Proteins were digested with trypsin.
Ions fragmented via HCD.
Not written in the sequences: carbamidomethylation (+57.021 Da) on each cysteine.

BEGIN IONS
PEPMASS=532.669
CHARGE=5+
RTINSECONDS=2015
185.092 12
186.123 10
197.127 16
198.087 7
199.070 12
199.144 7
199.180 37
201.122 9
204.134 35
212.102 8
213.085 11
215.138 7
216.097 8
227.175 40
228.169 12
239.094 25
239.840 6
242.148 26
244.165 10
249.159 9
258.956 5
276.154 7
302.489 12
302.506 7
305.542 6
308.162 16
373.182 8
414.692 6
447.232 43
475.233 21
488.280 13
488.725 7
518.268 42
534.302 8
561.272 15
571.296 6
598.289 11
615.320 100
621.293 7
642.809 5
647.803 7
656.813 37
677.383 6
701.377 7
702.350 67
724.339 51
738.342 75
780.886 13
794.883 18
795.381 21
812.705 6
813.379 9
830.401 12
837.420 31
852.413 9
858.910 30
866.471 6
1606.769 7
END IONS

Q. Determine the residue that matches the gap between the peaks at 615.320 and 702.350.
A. Observed 87.030, residue mass 87.032, matched to serine (S).

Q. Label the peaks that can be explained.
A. [(447.232, "y4"), (518.268, "y5 +A"), (615.320, "y6 +P"), (308.162, "y6^2+"), (702.350, "y7 +S"), (830.401, "y8 +Q"), (373.182, "b3 +ESR"), (621.293, "b10^2+"), (656.813, "b11^2+ +A"), (738.342, "b12^2+ +Y"), (794.883, "b13^2+ +L"), (858.910, "b14^2+ +Q"), (598.289, "y6-NH3"), (813.379, "y8-NH3"), (199.070, "b2-H2O"), (647.803, "b11-H2O^2+"), (185.092, "int. SP"), (198.087, "int. QS-H2O"), (216.097, "int. QS"), (242.148, "int. LQ"), (795.381, "b13^2+ isotope")]

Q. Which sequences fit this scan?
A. ESRPHSRPYMAYLQIQSPAGQSR
How sure: 99%
Alternative assignments: none in contention

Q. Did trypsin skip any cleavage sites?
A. No.

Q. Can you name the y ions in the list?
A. y4, y5, y6, y7 and y8.